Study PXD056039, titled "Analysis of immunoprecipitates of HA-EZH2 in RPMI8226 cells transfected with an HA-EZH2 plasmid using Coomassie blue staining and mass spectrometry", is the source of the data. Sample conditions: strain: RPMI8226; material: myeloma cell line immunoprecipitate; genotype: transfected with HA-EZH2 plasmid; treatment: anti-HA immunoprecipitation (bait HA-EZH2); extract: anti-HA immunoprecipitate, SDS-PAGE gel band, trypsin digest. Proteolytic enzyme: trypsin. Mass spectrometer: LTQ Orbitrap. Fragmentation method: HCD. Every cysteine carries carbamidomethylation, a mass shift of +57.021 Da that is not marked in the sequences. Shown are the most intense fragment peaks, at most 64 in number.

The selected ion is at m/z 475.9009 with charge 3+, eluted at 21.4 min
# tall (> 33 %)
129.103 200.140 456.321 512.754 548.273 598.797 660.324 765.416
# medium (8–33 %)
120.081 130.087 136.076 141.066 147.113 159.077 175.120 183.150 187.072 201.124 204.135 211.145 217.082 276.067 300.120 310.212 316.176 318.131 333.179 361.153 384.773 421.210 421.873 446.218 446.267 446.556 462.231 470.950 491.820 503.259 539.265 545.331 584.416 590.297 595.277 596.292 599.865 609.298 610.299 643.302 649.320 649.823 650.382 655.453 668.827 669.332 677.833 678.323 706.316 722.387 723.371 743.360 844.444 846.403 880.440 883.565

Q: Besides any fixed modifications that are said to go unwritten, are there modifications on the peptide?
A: No reportable modification.

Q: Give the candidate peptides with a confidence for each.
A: AGTTATYEGRWGR - confident, 99%

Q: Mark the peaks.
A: imm. Y 136.076, y1+ 175.120, y5++ 316.176, y7++ 462.231, y8++ 512.754, y9-H2O++ 539.265, y9++ 548.273, y10++ 598.797, y11++ 649.320, y11++ M+1 649.823, y12-H2O++ 668.827, y12-H2O++ M+1 669.332, y12++ 677.833, y6-NH3+ 743.360
Likely interfering peptide: KTSEVDLAKPLVK, 3+, precursor 476.62. Ions: y1+ 147.113, y4+ 456.321, y5+ 584.416, y6+ 655.453, b6+ 660.324, b8+ 844.444, y8+ 883.565